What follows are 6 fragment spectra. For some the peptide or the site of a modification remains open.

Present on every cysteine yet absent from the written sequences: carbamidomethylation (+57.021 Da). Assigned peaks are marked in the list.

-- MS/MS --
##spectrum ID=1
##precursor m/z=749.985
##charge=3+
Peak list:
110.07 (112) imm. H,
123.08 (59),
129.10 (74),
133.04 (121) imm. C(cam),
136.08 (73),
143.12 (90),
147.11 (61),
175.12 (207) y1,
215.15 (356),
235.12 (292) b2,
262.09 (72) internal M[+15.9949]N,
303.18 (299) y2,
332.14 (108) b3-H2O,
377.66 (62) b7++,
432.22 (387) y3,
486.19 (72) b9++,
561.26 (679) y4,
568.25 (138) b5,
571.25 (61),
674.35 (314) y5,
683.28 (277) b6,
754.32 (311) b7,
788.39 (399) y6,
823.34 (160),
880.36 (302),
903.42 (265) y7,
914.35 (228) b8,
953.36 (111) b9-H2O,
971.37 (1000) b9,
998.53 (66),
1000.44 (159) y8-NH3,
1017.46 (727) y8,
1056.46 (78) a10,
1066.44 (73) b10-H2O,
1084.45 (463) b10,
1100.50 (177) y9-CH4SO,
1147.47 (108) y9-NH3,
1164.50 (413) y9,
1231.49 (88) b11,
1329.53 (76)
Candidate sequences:
- HPDFADACGLM[+15.9949]NN[+0.9840]NIEEQR (prob. 95%)

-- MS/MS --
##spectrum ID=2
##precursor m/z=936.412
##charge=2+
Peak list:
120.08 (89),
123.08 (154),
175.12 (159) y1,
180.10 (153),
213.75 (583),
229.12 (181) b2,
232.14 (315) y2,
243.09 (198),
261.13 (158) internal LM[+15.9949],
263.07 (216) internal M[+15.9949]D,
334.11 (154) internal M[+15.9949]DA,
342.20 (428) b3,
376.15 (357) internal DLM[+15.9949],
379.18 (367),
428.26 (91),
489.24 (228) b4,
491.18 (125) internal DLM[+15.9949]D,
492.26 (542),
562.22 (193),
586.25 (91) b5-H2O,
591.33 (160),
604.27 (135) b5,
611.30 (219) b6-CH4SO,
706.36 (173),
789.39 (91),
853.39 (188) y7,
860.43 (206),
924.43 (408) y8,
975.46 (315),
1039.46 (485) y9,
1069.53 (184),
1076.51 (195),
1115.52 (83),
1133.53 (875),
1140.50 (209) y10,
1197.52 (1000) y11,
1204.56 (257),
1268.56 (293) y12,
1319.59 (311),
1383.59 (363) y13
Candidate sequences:
- LDLM[+15.9949]DAGTDAMDVLM[+31.9898]GR (prob. 50%)
- LDLM[+15.9949]DAGTDAM[+31.9898]DVLMGR (prob. 40%)
Same sequence; the site is what is uncertain.

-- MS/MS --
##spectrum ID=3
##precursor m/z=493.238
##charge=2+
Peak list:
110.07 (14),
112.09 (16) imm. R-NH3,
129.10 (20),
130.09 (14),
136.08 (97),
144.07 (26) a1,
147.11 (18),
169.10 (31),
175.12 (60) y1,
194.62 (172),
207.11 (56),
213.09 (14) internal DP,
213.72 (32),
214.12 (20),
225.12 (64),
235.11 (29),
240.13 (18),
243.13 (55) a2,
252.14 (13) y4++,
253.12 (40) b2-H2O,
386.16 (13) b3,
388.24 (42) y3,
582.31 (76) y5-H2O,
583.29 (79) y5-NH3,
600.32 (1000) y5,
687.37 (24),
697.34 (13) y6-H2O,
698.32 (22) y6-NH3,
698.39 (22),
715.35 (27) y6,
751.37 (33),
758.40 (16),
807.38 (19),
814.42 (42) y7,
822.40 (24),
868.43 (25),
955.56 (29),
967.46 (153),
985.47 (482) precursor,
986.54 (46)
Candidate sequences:
- [+42.0106]-EVDPDGRR (prob. 85%)

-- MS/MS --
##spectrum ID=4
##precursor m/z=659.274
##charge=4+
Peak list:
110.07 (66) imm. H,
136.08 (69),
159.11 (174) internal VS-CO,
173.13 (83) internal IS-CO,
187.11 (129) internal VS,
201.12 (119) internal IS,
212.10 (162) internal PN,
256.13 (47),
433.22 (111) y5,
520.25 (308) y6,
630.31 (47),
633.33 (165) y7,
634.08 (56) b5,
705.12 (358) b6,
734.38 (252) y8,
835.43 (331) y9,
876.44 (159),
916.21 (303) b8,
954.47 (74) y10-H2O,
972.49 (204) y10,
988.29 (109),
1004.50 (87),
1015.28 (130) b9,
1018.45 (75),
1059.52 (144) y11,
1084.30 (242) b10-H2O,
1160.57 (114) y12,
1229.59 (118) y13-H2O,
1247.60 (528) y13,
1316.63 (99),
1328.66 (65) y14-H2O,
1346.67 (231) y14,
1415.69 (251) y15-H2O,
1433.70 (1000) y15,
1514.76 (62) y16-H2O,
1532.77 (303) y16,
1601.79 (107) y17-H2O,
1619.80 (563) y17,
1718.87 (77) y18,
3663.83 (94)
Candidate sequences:
- M[+15.9949]SGECAPNVSVSVSTSHTTISGGGSR and an iron(III) ion in place of three protons (+52.911 Da), position not fixed by the fragments (prob. 90%)

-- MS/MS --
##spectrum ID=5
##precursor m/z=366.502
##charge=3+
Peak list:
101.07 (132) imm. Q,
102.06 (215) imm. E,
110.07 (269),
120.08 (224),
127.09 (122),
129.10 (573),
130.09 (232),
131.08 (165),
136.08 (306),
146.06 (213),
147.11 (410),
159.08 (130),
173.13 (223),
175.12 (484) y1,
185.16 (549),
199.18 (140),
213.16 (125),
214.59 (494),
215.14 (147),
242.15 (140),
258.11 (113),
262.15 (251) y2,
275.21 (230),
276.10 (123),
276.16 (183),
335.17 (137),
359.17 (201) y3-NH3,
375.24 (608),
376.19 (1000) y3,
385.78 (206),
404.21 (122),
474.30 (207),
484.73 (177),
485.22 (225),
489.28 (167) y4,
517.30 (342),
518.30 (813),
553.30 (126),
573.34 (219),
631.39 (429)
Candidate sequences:
- STM[+31.9898]QELNSR (prob. 80%)

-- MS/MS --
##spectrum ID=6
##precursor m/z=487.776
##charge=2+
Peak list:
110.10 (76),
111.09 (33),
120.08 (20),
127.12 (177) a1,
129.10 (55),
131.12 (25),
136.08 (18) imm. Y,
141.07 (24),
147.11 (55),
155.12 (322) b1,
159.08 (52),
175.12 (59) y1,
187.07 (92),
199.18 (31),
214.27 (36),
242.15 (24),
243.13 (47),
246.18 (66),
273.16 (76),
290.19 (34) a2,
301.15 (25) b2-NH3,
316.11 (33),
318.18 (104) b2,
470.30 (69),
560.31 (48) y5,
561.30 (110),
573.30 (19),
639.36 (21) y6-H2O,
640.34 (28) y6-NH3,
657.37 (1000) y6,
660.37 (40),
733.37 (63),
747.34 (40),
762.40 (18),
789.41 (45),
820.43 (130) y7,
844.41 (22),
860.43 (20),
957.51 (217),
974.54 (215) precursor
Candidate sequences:
- [+26.0157]-KYPSLANR (prob. 85%)

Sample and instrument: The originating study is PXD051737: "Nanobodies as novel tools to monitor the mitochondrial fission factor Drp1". The sample material stems from Homo sapiens. Peptides were produced with trypsin as the protease. Instrument: Q Exactive HF. Fragment peaks have been charge-reduced to 1+ wherever their charge could be determined.